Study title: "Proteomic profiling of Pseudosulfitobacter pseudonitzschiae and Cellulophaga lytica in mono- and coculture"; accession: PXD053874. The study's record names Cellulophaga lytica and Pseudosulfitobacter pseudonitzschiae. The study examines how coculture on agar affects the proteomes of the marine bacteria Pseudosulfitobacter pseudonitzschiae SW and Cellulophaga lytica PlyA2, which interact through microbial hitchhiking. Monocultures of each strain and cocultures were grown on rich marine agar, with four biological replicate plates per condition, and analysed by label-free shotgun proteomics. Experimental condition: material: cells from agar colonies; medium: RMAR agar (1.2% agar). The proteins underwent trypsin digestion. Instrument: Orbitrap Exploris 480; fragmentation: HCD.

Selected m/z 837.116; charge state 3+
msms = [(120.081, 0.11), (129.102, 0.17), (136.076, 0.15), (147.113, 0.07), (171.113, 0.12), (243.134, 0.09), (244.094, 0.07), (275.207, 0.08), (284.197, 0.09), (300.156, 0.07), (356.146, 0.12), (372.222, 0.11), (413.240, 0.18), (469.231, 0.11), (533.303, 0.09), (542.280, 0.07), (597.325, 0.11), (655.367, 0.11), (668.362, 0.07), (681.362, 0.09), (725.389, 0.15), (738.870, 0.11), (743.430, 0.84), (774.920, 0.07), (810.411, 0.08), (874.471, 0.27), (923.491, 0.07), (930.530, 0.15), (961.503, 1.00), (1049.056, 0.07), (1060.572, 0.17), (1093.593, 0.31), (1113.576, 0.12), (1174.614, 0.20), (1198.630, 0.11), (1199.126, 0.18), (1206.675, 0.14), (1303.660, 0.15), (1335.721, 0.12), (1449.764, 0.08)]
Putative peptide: IGIELEKFYIENVSMPEELKK, confident, 99%
PTMs: none
Formula: C115H185N25O35S
Backbone bonds with an ion: 15 of 20
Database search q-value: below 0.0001
Organism: Cellulophaga lytica
Observed mass: 2508.326 Da
Order not shown by the fragments: L5-E6, K7-F8, P16-L19
Peak annotations:
m/z 120.081: imm. F
m/z 129.102: y1-H2O
m/z 136.076: imm. Y
m/z 147.113: y1
m/z 171.113: b2
m/z 243.134: IE internal
m/z 244.094: EN internal
m/z 275.207: y2
m/z 284.197: b3
m/z 300.156: GIE internal
m/z 356.146: PEE internal
m/z 372.222: y6 2+
m/z 413.240: b4
m/z 469.231: PEEL internal
m/z 597.325: PEELK internal
m/z 655.367: b6
m/z 668.362: b11 2+
m/z 725.389: b12 2+
m/z 743.430: y6
m/z 774.920: b13 2+
m/z 874.471: y7
m/z 930.530: b8
m/z 961.503: y8
m/z 1049.056: y17 2+
m/z 1060.572: y9
m/z 1093.593: b9
m/z 1113.576: y18 2+
m/z 1174.614: y10
m/z 1198.630: y20 2+
m/z 1199.126: y20 2+ isotope
m/z 1206.675: b10
m/z 1303.660: y11
m/z 1335.721: b11
m/z 1449.764: b12